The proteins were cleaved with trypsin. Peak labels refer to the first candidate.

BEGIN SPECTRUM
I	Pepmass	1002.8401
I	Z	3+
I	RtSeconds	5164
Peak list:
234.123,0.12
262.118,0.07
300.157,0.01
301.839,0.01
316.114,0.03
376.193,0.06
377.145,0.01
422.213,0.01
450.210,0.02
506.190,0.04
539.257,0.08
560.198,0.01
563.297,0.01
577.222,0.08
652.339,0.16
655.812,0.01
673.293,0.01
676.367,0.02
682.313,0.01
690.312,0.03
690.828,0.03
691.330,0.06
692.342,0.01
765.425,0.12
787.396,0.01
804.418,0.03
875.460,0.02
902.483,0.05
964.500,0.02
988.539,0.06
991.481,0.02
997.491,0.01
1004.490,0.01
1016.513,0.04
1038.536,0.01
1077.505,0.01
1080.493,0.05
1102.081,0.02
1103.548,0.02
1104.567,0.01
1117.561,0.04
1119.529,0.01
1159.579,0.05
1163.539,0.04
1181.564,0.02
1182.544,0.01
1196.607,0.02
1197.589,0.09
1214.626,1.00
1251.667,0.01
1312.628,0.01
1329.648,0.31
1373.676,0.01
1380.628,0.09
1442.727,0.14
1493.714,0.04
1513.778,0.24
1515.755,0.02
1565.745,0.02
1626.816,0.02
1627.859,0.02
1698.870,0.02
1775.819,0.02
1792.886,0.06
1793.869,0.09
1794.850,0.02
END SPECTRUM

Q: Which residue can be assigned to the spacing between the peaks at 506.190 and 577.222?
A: Observed 71.032, residue mass 71.037, matched to alanine (A).

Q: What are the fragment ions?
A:
y(3)	376.193
y(4)	539.257
y(5)	652.339
y(6)	765.425
y(7)	902.483
y(8)	1016.513
y(9)	1117.561
y(10)	1214.626
y(11)	1329.648
y(12)	1442.727
y(13)	1513.778
b(2)	262.118
b(3)	377.145
b(4)	506.190
b(5)	577.222
b(6)	690.312
b(9)	1080.493
b(10)	1181.564
b(12)	1380.628
b(12)^2	690.828
b(13)	1493.714
b(16)	1792.886
y(10)-18	1196.607
y(10)-17	1197.589
y(11)-17	1312.628
b(5)-17	560.198
b(6)-17	673.293
b(10)-18	1163.539
b(12)-17^2	682.313
b(16)-17	1775.819
a(2)	234.123
AID internal	300.157
DEA internal	316.114
PTNH internal	450.210
PTNHI internal	563.297

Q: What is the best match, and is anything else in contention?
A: NFDEAIDKFTQAIALDPTNHILYSNR (near certain)

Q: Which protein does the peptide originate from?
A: STI1 domain-containing protein (SMACR_01394, A0A8S8ZUE7), residues 19 to 44.

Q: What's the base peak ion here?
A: Ion: y(10). m/z: 1214.626. Corresponds to the last 10 residues (PTNHILYSNR), charge 1+.